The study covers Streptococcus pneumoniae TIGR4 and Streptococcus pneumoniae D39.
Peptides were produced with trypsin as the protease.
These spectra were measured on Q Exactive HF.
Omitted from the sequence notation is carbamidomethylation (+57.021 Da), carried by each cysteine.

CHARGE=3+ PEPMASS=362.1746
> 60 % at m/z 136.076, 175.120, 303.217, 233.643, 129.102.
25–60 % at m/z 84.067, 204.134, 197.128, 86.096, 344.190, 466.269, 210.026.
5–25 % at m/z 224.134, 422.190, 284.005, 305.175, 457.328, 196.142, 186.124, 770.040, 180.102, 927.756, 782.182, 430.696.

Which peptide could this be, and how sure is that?
* QLM[Oxidation]DDYKR (very high)

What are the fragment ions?
175.120 y1, 303.217 y2, 233.643 y3++, 422.190 y6++, 86.096 imm L/I, 136.076 imm Y

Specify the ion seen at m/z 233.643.
The peak at m/z 233.643 is the ion y3++, which here means the last 3 residues (YKR), charge 2+.